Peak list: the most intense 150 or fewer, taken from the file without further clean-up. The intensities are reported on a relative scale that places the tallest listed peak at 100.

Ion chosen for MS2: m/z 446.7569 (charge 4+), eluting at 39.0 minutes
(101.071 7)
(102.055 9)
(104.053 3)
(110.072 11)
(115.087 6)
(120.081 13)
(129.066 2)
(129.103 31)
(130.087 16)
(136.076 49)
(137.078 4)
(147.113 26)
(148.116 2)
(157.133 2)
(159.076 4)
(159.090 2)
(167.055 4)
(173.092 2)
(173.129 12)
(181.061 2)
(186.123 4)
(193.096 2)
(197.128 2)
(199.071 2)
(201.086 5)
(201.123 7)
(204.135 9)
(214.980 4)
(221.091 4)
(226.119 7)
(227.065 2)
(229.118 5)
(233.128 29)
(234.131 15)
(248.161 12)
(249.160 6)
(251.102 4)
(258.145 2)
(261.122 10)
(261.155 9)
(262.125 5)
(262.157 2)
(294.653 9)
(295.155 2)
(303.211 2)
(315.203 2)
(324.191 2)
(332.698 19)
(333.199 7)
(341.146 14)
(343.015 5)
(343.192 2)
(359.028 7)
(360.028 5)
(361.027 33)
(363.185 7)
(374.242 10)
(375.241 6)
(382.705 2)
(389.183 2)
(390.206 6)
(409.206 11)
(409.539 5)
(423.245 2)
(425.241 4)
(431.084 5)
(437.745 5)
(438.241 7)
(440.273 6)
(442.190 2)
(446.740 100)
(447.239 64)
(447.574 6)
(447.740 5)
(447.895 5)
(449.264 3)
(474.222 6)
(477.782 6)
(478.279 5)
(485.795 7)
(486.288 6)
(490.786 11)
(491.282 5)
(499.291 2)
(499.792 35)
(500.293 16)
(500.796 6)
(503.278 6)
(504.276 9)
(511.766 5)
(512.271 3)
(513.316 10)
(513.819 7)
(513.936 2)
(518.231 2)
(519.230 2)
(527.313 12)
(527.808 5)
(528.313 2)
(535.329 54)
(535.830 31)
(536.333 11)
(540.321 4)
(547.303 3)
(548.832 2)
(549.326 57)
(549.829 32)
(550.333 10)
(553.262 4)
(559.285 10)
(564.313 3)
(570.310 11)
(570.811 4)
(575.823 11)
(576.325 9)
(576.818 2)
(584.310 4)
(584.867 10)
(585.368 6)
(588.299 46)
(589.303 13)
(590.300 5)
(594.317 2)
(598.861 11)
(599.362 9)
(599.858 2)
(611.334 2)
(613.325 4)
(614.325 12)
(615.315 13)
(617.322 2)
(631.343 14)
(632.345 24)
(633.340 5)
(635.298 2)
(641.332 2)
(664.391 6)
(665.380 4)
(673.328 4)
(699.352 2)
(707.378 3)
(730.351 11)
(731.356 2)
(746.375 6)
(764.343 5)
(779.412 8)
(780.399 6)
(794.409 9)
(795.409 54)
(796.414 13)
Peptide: VERGSRIVTVVPQDTK, 99%
Modified residues: none; Calculated mass: 1782.9952 Da; Precursor error: +1.8 ppm; Explained intensity: 28%; Protein: Elongator complex protein 1 (Elp1, Q7TT37); Taxon: Mus musculus; Order not shown by the fragments: V1-E2, R3-R6, I7-V8, P12-Q13
Fragment ions: Q immonium at 101.07, E immonium at 102.06, y1-H2O at 129.10, y1-NH3 at 130.09, y1 at 147.11, y1 M+1 at 148.12, y3-H2O++ at 173.09, a2 at 201.12, b2 at 229.12, y2 at 248.16, y5++ at 294.65, y5++ M+1 at 295.16, PQD internal at 341.15, b6++ at 343.19, y3 at 363.19, PQDT internal at 442.19, b8++ at 449.26, y4-NH3 at 474.22, b9-H2O++ at 490.79, b9++ at 499.79, b9++ M+1 at 500.29, b9++ M+2 at 500.80, b10-H2O++ at 540.32, b10++ at 549.33, b10++ M+1 at 549.83, b10++ M+2 at 550.33, y5 at 588.30, y5 M+1 at 589.30, b11++ at 598.86, b11++ M+1 at 599.36, b11++ M+2 at 599.86

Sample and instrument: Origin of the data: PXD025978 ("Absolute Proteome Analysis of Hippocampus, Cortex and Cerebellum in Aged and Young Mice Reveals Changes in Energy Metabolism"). organism=Mus musculus. Peptides were generated by digestion with trypsin. The mass spectrometer used was Q Exactive HF, with HCD as the fragmentation method.